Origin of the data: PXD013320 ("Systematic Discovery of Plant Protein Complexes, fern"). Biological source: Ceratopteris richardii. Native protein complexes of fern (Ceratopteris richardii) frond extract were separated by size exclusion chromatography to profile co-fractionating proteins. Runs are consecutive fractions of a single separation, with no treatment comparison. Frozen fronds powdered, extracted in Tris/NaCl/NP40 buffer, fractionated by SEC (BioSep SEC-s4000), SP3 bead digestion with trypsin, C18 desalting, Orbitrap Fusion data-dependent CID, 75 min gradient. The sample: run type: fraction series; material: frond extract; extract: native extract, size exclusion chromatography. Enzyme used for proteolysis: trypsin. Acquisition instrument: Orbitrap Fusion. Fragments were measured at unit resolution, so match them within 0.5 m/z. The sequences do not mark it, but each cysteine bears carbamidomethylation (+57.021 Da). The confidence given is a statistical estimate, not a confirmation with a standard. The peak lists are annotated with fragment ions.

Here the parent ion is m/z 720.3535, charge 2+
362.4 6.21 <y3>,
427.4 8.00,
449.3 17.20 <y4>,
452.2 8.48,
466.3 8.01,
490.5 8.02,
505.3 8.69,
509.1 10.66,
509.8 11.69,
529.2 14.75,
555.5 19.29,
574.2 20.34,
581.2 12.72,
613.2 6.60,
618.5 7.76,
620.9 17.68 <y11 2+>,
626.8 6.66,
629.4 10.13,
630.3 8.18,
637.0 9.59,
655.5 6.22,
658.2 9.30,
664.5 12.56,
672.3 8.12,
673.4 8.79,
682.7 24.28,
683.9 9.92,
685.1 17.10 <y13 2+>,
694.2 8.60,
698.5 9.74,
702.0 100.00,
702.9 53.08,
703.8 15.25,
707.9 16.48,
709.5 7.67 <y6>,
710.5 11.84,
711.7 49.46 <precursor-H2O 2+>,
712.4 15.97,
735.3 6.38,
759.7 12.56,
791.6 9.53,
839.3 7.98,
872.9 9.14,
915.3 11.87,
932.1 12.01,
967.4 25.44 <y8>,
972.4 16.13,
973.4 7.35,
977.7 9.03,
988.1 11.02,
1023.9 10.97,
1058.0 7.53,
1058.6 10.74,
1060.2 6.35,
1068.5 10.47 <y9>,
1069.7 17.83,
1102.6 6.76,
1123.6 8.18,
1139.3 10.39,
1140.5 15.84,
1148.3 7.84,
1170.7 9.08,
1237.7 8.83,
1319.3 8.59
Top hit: AAGTATEEFLSSQK [0.90]
Molecular formula: C61H98N16O24 | Calculated monoisotopic mass: 1438.6940 Da | Precursor mass error: -1.1 ppm | Bonds covered: 7 of 13 | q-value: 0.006 | Observed mass: 1438.692 Da